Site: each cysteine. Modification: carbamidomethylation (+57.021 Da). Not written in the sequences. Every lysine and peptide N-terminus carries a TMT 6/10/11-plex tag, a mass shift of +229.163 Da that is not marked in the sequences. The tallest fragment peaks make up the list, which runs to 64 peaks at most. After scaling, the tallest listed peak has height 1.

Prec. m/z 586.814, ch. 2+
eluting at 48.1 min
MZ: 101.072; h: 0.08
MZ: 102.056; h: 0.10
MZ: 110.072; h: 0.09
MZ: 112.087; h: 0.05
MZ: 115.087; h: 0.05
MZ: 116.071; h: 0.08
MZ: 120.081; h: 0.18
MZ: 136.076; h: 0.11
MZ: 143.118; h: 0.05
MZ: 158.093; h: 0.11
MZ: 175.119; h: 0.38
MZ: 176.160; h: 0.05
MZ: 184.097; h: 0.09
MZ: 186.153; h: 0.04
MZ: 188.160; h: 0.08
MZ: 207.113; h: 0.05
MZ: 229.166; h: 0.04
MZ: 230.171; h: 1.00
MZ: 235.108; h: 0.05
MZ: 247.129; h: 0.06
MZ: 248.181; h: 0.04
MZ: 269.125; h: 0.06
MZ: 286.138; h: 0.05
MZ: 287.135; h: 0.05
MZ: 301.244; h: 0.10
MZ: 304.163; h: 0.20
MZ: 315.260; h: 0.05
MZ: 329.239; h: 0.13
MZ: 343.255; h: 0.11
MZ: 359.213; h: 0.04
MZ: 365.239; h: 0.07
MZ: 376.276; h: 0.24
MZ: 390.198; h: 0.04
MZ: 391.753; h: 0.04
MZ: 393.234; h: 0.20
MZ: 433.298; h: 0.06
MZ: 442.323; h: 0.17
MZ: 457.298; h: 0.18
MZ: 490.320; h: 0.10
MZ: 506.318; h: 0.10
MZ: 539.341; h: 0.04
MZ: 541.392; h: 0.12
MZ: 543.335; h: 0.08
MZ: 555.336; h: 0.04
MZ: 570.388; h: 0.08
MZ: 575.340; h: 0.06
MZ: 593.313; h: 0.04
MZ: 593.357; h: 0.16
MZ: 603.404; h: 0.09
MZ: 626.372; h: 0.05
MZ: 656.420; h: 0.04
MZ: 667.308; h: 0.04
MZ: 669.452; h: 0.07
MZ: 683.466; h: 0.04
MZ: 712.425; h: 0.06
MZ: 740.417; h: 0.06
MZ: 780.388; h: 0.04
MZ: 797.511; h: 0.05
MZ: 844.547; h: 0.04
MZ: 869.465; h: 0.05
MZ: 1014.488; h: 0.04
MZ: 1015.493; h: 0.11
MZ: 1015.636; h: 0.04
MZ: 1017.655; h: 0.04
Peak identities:
175.119 → y1
304.163 → y2
667.308 → y5
780.388 → y6
393.234 → b1
506.318 → b2
593.357 → b3
740.417 → b4
869.465 → b5
158.093 → y1-NH3
287.135 → y2-NH3
575.340 → b3-H2O
365.239 → a1
712.425 → a4
102.056 → imm(E)
112.087 → imm(R-NH3)
120.081 → imm(F)
136.076 → imm(Y)
230.171 → tag ion
Match: YISFEER (confidence 99%)
Calculated mass: 1171.6076 Da; Explained intensity: 48%; From protein: Four and a half LIM domains protein 2 (Fhl2, O70433); Organism: Mus musculus; Precursor neutral mass: 1171.613 Da; Order not fixed by the main ion series: none

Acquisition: Derived from Mus musculus. Recorded for this sample: material: skeletal muscle. The sample was digested using trypsin. Recorded on Q Exactive HF.